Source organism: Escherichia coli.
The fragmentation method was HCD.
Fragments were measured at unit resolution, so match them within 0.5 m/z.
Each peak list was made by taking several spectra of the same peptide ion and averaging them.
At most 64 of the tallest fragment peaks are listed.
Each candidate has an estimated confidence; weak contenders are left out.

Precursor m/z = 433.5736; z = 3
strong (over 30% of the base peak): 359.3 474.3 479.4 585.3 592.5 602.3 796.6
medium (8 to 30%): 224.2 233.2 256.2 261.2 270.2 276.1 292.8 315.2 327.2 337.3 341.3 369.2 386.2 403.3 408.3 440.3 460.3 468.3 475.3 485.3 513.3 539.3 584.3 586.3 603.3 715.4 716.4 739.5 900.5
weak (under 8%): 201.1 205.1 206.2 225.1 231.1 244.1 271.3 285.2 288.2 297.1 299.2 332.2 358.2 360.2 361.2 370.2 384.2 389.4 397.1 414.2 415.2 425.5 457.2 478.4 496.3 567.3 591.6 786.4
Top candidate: VVAENALQDALR [0.99]
Calculated mass: 1297.6990 Da; Bond coverage: 8 of 11; Organism: Escherichia coli
Ions assigned: 270.2: b3, 288.2: y2, 292.8: b6²⁺, 341.3: y3-H2O, 358.2: y6²⁺, 359.3: y3, 360.2: y3 iso1, 457.2: y4-NH3, 474.3: y4, 475.3: y4 iso1, 485.3: a5, 496.3: b5-NH3, 513.3: b5, 567.3: b6-NH3, 584.3: b6, 585.3: y5-NH3, 586.3: y5-NH3 iso1, 602.3: y5, 603.3: y5 iso1, 715.4: y6, 716.4: y6 iso1, 786.4: y7, 900.5: y8